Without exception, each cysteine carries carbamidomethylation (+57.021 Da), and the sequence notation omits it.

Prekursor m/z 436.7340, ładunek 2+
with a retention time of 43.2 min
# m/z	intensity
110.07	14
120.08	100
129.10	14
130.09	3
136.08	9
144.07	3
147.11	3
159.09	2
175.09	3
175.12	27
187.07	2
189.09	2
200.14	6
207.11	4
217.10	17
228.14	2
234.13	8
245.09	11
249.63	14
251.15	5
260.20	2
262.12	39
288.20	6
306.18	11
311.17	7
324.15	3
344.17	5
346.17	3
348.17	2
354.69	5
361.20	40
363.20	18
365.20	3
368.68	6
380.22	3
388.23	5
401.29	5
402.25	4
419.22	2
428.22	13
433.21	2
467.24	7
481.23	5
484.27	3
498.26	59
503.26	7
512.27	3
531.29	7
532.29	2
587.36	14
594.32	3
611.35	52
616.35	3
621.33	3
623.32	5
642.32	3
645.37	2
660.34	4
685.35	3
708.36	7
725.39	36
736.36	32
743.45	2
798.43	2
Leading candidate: FNLHWR
Confidence in the match: 0.99
Mods: none | Formula: C42H57N13O8 | Theoretical neutral mass: 871.4453 Da | Backbone bonds with an ion: 5 of 5 | Neutral mass: 871.453 Da | Order not fixed by the main ion series: none
Assignments:
ion	m/z
Imm-F	120.08
y3	498.26
y4	611.35
y2	361.20
b2	262.12
y5	725.39
y1	175.12
y5 2+	363.20
Imm-H	110.07
parent-NH3 2+	428.22
y4 2+	306.18
b2-NH3	245.09
a2	234.13
y5-NH3	708.36
internal NL-CO	200.14
internal LH	251.15
y2-NH3	344.17
y3-NH3	481.23
y5-NH3 2+	354.69
internal HW	324.15
internal NLH	365.20
y4-NH3	594.32
a4	484.27
b4	512.27
internal NL	228.14
Imm-W	159.09

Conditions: The analysed material came from Homo sapiens. The method of fragmentation was HCD.